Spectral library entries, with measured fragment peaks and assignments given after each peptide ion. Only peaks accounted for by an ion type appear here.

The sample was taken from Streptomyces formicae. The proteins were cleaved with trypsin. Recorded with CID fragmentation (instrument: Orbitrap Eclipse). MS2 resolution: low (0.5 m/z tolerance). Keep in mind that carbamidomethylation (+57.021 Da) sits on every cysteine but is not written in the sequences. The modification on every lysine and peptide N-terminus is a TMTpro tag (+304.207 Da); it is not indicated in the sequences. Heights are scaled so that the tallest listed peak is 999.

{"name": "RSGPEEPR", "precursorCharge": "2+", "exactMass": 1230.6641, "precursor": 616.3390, "mz": [272.16, 401.15, 461.21, 577.40, 605.36, 607.80, 771.27, 831.49, 943.44, 960.48, 961.45, 1057.50, 1058.60], "rel_int": [498, 79, 34, 49, 38, 766, 42, 167, 24, 999, 93, 54, 15], "annotation": ["y2", "y3", "b1", "a3", "b3", "precursor-H2O++", "y7", "b5", "b6-NH3", "b6", "b6 isotope", "b7", "b7 isotope"]}
Reliability: 0.99

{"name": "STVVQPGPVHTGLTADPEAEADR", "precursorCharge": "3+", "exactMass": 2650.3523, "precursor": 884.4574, "mz": [561.24, 592.33, 653.91, 691.42, 704.38, 741.79, 787.39, 788.34, 819.48, 820.44, 839.91, 866.45, 902.36, 903.24, 917.40, 923.94, 933.49, 973.43, 1074.41, 1075.32, 1169.67, 1170.67, 1239.09, 1244.54, 1345.61], "rel_int": [59, 93, 148, 175, 114, 111, 999, 488, 551, 246, 96, 85, 87, 56, 345, 94, 837, 191, 158, 66, 141, 119, 65, 216, 139], "annotation": ["y5", "b3", "b10++", "b4", "b11++", "y14++", "y7", "y7 isotope", "b5", "b5 isotope", "y16++ or b14++", "b15-H2O++", "y8", "y8 isotope", "y18++", "b16-H2O++", "b16++", "y9", "y10", "y10 isotope", "b9", "b9 isotope", "b22++", "y12", "y13"]}
Reliability: 0.99